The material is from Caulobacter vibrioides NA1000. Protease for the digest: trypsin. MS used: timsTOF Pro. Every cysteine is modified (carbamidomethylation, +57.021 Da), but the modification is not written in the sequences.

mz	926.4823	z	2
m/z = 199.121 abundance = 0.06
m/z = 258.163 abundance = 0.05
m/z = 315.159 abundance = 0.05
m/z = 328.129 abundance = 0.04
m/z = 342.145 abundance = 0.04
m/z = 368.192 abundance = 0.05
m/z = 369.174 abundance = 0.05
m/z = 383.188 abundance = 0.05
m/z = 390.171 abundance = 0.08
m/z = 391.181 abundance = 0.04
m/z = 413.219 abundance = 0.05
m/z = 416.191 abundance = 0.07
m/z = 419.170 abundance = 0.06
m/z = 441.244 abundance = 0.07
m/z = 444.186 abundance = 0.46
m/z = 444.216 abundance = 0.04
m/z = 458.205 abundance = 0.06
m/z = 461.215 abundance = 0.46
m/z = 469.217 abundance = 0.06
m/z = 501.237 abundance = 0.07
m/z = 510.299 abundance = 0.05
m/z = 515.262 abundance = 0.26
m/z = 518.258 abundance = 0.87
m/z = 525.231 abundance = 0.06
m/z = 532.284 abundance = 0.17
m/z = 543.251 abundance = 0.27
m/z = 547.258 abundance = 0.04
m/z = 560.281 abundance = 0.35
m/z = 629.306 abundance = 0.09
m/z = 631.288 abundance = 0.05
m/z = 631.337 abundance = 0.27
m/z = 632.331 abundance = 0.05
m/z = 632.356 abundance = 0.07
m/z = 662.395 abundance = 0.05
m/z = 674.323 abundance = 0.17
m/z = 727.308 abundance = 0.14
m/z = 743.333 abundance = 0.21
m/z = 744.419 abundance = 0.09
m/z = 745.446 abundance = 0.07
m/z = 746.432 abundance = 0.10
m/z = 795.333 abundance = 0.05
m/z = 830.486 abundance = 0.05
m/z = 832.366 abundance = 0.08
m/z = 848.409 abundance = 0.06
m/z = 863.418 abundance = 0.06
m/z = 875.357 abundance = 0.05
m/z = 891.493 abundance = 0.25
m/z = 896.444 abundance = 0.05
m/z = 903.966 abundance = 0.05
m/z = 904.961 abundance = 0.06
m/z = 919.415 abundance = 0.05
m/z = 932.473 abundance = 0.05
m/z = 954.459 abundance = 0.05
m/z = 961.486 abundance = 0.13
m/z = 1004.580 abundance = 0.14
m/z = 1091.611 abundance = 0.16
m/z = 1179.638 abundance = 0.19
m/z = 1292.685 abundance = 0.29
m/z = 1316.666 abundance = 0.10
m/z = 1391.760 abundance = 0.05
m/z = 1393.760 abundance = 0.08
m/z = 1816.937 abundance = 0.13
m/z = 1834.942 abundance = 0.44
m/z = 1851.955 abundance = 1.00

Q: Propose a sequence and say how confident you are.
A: AGANFVNSSLFLINEQK
Estimated confidence: 0.99

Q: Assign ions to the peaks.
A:
518.258: y(4)
631.337: y(5)
744.419: y(6)
891.493: y(7)
1004.580: y(8)
1091.611: y(9)
1292.685: y(11)
1391.760: y(12)
461.215: b(5)
560.281: b(6)
674.323: b(7)
961.486: b(10)
501.237: y(4)-NH3
444.186: b(5)-NH3
543.251: b(6)-NH3
532.284: a(6)
1851.955: precursor

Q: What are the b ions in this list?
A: b5, b6, b7 and b10.